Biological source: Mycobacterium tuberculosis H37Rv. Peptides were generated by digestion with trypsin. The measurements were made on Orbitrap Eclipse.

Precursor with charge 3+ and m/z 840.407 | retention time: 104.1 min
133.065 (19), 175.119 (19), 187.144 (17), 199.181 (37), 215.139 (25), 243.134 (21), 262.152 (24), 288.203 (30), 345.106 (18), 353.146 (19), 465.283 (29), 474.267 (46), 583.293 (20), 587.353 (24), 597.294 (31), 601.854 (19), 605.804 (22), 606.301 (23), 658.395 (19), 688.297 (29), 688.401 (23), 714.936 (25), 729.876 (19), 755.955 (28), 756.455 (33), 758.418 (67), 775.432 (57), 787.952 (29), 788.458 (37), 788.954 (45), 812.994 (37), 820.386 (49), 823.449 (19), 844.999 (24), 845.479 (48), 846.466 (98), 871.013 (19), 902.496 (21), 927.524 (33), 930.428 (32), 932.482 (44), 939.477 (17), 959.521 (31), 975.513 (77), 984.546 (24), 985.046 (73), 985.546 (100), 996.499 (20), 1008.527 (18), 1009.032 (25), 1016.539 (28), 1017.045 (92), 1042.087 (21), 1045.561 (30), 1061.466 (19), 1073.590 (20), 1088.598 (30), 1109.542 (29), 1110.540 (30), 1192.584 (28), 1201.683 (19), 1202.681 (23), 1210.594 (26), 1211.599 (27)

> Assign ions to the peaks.
ion	m/z
y1	175.119
y2	288.203
y4	474.267
y5	587.353
y6	688.401
y7	775.432
y8	846.466
y9	975.513
y10	1088.598
y14(2+)	729.876
b2	243.134
b6	688.297
b8	930.428
b9	1061.466
a2	215.139

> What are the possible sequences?
ELEC(+57.02)GVLEMPDGTLEASTLGEIR
Conf.: confident, 99%
Also possible: none found

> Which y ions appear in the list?
y1, y2, y4, y5, y6, y7, y8, y9, y10 and y14.

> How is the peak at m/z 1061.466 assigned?
m/z 1061.466 corresponds to b9, i.e. the first 9 residues (ELECGVLEM), charge 1+.

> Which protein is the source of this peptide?
D-alanine--D-alanine ligase (ddl, P9WP31), residues 237 to 259.

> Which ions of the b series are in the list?
b2, b6, b8 and b9.